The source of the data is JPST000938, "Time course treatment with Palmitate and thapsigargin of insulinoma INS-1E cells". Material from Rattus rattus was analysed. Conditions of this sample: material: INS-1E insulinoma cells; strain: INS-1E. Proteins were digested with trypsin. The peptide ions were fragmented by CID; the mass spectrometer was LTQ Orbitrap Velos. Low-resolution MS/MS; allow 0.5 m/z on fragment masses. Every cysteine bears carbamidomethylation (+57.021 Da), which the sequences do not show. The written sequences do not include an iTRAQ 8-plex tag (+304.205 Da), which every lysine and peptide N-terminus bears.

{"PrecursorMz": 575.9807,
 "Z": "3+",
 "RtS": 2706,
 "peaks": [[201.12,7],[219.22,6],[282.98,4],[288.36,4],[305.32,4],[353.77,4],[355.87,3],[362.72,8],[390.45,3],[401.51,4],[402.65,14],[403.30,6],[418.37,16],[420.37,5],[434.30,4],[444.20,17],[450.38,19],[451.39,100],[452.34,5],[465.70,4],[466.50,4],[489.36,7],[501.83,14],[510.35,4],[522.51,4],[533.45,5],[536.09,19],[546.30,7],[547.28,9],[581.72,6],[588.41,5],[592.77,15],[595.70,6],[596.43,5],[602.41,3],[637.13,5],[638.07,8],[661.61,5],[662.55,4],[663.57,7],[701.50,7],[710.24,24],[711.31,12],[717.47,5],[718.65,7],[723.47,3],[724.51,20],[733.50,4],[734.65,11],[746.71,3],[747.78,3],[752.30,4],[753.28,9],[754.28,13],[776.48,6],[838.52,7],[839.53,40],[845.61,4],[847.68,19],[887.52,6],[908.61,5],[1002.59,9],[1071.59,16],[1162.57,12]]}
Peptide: ELYEYCIK (0.99)
Share of listed intensity explained: 38%; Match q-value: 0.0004; Order taken from the database: Y3-E4
Fragment matches:
b4++: 420.37
b1: 434.30
y4++: 444.20
y1: 451.39
y1 isotope: 452.34
b5++: 501.83
b2: 547.28
y3: 724.51
b4: 839.53
y4: 887.52
b5: 1002.59
b6: 1162.57